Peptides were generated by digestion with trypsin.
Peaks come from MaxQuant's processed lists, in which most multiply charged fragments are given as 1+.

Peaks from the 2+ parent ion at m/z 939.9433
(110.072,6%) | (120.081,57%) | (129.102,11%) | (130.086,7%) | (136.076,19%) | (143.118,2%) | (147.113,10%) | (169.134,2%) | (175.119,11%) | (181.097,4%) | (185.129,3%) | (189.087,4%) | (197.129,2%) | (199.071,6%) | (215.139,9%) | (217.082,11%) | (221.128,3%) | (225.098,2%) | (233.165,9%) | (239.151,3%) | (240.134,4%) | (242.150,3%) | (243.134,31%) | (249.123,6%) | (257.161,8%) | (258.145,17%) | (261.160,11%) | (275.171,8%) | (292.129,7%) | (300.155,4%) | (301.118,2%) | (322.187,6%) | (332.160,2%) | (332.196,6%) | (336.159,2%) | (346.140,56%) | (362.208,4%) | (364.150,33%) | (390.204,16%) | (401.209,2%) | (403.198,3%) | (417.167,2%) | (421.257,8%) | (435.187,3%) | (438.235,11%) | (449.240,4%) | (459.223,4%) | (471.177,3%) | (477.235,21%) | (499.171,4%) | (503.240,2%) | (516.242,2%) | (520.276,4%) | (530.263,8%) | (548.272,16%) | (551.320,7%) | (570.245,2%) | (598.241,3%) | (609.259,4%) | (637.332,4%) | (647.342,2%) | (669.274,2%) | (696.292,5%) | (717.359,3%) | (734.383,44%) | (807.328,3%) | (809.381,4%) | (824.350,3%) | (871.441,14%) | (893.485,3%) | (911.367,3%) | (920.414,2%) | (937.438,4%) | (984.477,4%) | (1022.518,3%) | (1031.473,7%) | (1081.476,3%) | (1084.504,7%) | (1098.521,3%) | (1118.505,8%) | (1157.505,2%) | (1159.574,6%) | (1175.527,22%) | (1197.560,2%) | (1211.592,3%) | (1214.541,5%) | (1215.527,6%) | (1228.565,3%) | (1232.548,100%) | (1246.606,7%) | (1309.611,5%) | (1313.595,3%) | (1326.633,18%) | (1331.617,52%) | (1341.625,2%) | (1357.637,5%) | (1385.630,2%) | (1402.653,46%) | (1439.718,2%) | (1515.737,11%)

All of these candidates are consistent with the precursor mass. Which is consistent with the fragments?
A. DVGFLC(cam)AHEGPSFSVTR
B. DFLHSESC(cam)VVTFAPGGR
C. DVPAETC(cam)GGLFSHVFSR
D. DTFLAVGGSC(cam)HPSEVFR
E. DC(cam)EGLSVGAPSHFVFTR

(D)

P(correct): 99%
Interpreted peaks: 110.072 [H immonium] | 120.081 [F immonium] | 175.119 [y1] | 185.129 [int LA] | 189.087 [a2] | 199.071 [b2-H2O] | 217.082 [b2] | 221.128 [int TF-CO] | 233.165 [int FL-CO] | 249.123 [int TF] | 261.160 [int FL] | 322.187 [y2] | 332.196 [int FLA] | 336.159 [a3] | 346.140 [b3-H2O] | 362.208 [int TFL] | 364.150 [b3] | 421.257 [y3] | 449.240 [a4] | 459.223 [b4-H2O] | 477.235 [b4] | 516.242 [y8++] | 520.276 [a5] | 530.263 [b5-H2O] | 548.272 [b5] | 637.332 [y5] | 647.342 [b6] | 717.359 [y6-NH3] | 734.383 [y6] | 871.441 [y7] | 1031.473 [y8] | 1118.505 [y9] | 1175.527 [y10] | 1214.541 [y11-H2O] | 1215.527 [y11-NH3] | 1232.548 [y11] | 1313.595 [y12-H2O] | 1331.617 [y12] | 1385.630 [y13-NH3] | 1402.653 [y13] | 1515.737 [y14]